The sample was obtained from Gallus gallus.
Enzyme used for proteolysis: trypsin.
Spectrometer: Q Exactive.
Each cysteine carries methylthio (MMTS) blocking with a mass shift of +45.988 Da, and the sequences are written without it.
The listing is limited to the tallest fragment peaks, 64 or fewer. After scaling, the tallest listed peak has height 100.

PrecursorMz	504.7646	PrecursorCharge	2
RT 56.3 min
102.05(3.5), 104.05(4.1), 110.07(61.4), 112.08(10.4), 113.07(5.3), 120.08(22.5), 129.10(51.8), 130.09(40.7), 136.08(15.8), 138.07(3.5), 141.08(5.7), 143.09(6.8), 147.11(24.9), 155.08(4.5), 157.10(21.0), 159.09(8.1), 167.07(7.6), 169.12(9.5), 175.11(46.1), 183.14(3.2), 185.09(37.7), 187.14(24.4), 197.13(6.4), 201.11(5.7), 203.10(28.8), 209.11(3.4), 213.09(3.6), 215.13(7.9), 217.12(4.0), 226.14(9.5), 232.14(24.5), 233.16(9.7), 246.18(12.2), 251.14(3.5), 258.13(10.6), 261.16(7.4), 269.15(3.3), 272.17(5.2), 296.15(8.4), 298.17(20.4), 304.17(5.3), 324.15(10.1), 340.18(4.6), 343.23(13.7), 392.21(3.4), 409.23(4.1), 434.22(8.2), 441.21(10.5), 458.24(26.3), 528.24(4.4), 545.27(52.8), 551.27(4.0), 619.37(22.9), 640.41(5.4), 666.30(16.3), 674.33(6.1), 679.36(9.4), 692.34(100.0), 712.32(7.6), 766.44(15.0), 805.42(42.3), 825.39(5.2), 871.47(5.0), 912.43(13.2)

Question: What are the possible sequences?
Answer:
- HWNIDPVK [0.90]

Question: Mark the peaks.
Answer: 147.11: y1; 246.18: y2; 343.23: y3; 871.47: y7; 324.15: b2; 551.27: b4; 666.30: b5; 130.09: y1-17; 296.15: a2; 110.07: imm. H
Likely also present: TTIFSPEGR, 2+, precursor 504.26. Ions: 203.10: b2; 232.14: y2; 458.24: y4; 545.27: y5; 692.34: y6; 805.42: y7